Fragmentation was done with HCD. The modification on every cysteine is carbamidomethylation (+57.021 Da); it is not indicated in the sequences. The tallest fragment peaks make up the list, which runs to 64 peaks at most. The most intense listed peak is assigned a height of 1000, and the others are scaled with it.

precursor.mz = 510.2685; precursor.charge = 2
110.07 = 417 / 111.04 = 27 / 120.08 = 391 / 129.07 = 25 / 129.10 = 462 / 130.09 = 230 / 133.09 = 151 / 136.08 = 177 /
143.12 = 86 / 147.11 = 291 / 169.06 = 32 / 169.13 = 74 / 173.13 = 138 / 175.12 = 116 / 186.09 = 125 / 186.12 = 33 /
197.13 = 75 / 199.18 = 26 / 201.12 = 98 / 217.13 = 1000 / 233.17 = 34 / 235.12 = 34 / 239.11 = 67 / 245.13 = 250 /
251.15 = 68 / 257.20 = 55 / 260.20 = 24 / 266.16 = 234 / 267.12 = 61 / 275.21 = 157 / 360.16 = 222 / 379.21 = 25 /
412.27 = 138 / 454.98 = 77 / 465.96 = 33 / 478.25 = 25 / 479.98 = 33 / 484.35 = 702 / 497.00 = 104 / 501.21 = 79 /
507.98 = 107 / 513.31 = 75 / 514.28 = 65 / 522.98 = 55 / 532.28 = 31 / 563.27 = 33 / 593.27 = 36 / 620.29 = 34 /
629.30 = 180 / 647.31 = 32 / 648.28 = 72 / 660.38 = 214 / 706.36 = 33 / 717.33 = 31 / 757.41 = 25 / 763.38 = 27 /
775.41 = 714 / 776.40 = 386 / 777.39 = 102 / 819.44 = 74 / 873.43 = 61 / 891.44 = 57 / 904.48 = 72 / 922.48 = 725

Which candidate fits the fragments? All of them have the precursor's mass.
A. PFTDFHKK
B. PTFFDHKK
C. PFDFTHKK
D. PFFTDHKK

Choose C, PFDFTHKK. Matching the b and y ions to the spectrum gives 7 for A, 5 for B, 10 for C and 7 for D.

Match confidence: near certain, 99%
Peak identities:
imm H: 110.07
imm F: 120.08
y1-H2O: 129.10
y1-NH3: 130.09
y1: 147.11
a2: 217.13
int TH: 239.11
b2: 245.13
y2-H2O: 257.20
int HK: 266.16
y2: 275.21
b3: 360.16
y3: 412.27
int DFTH: 501.21
y4: 513.31
int FTHK: 514.28
y5: 660.38
y6: 775.41
b7: 873.43
y7-H2O: 904.48
y7: 922.48